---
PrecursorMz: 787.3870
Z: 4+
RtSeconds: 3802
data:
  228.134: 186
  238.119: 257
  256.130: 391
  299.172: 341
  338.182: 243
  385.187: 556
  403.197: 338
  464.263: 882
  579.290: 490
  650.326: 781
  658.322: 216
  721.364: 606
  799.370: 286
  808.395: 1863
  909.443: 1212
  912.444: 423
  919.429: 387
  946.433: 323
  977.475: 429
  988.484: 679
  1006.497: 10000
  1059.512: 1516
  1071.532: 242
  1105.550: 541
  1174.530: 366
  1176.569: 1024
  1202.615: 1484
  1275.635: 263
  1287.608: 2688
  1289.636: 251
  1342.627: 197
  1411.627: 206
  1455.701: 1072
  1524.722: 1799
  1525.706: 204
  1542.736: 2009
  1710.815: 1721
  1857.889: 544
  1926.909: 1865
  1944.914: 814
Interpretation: IPGHQGHGQFPMPASPAFSPVPTSAADFAAR
Confidence: 0.99
Modified residues: none | Precursor mass error: -0.1 ppm | Observed mass: 3145.519 Da | Residues whose order the peaks leave open: I1-Q9, P11-M12, P13-A14, P16-A17, P20-V21, F28-R31
Peak assignments:
- 238.119: PAS-H2O internal
- 256.130: PAS internal
- 403.197: SPAF internal
- 464.263: y(4)
- 579.290: y(5)
- 650.326: y(6)
- 721.364: y(7)
- 808.395: y(8)
- 909.443: y(9)
- 912.444: b(9)
- 988.484: y(10)-H2O
- 1006.497: y(10)
- 1059.512: b(10)
- 1202.615: y(12)
- 1287.608: b(12)
- 1455.701: b(14)
- 1524.722: b(15)-H2O
- 1525.706: b(15)-NH3
- 1542.736: b(15)
- 1710.815: b(17)
- 1857.889: b(18)
- 1926.909: b(19)-H2O
- 1944.914: b(19)
Probably co-isolated: VAGAVAQTLFYDYR, 2+, precursor 787.40. Ions: b(3) 228.134, b(4) 299.172, y(2) 338.182, y(7) 977.475, y(9) 1176.569, y(10) 1275.635

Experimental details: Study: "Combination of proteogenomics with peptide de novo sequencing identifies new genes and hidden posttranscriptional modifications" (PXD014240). Source organism: Sordaria macrospora. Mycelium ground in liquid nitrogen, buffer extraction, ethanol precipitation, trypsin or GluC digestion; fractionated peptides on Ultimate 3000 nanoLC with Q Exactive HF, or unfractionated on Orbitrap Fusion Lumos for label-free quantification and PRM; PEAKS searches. Sample conditions: strain: R19027 (wild type); genotype: wild type; genome: PRJNA391581; material: mycelium; time: 7 days; medium: BMM liquid medium; method: trypsin digestion, pH 8. The digestion used trypsin.